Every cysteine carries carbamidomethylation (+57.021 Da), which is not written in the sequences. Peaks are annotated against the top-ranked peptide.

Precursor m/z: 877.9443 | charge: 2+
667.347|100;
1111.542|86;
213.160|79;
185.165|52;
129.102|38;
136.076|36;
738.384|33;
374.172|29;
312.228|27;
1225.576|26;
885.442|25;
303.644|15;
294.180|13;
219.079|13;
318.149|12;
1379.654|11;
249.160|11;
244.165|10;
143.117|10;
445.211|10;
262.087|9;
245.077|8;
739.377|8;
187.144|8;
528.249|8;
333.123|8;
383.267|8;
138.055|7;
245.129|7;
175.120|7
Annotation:
129.10,y1-18
185.17,a2
213.16,b2
219.08,int. AM(+15.99)
245.13,int. PF
262.09,int. M(+15.99)N
294.18,y2
312.23,b3
318.15,int. VAM(+15.99)
333.12,int. AM(+15.99)N
374.17,int. PEF
383.27,b4
667.35,y5
738.38,y6
885.44,y7
1111.54,y9
1225.58,y10
1379.65,y12-64
Potential peptides:
#1 IVVAM(+15.99)NPEFAPFEFK (prob. 99%)
Modifications: oxidation on M5
Chemical formula: C84H123N17O22S
Theoretical neutral mass: 1753.8749 Da
Backbone bonds with an ion: 9 of 14
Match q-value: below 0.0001
Taxon: Streptococcus mutans
Measured neutral mass: 1753.874 Da

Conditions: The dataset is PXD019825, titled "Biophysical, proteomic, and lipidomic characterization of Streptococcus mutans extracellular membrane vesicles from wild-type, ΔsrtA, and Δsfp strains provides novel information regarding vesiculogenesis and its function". This sample is of Streptococcus mutans serotype C origin. Conditions of this sample: material: cytoplasmic membrane; medium: Terleckyj defined medium; genotype: srtA deletion. Digest: trypsin. MS/MS acquired on Q Exactive HF.